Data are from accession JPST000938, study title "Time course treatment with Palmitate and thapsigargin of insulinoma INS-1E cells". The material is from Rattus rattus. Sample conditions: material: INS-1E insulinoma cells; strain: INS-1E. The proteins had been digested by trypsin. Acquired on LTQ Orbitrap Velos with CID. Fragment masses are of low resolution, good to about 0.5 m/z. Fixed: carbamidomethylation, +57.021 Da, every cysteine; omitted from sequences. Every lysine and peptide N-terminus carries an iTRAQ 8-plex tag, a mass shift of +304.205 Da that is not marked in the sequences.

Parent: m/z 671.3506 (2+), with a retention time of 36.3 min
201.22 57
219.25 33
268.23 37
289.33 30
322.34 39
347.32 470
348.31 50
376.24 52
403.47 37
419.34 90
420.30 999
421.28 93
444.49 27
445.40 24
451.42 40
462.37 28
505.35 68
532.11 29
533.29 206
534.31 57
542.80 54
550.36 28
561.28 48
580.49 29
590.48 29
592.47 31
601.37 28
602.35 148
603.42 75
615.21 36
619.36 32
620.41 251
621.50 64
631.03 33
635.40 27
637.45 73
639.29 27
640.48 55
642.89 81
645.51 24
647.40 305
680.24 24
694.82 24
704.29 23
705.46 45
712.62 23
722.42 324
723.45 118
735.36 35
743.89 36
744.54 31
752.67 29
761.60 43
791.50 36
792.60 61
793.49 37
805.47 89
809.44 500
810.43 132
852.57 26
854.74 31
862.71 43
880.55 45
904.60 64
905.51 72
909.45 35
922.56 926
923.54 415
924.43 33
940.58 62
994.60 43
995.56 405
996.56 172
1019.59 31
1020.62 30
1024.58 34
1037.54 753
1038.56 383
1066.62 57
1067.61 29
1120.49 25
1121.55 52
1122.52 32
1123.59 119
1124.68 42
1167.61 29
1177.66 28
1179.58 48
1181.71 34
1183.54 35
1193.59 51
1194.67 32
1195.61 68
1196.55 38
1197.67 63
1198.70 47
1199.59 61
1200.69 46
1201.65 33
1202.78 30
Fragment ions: 347.32 is y_3 +ATR; 722.42 is y_6 +PYD; 809.44 is y_7 +S; 922.56 is y_8 +I; 420.30 is b_1 +D; 533.29 is b_2 +I; 620.41 is b_3 +S; 880.55 is b_5 +PY; 995.56 is b_6 +D; 1066.62 is b_7 +A; 1167.61 is b_8 +T; 791.50 is y_7-H2O; 904.60 is y_8-H2O; 905.51 is y_8-NH3; 602.35 is b_3-H2O; 505.35 is a_2; 592.47 is a_3; 852.57 is a_5; 421.28 is b_1 13C; 534.31 is b_2 13C; 621.50 is b_3 13C; 723.45 is y_6 13C; 810.43 is y_7 13C; 923.54 is y_8 13C; 996.56 is b_6 13C; 1067.61 is b_7 13C
First choice: DISPYDATR
Estimated confidence: 99%
Also possible: none
Mods: only the fixed ones
Formula: C51[13C]7H92N15[15N]O20
Precursor error: -0.9 ppm
Intensity explained: 56%
Bond coverage: 7 of 8
From protein: Tyrosine-protein phosphatase non-receptor type (Ptpn4, G3V6B9)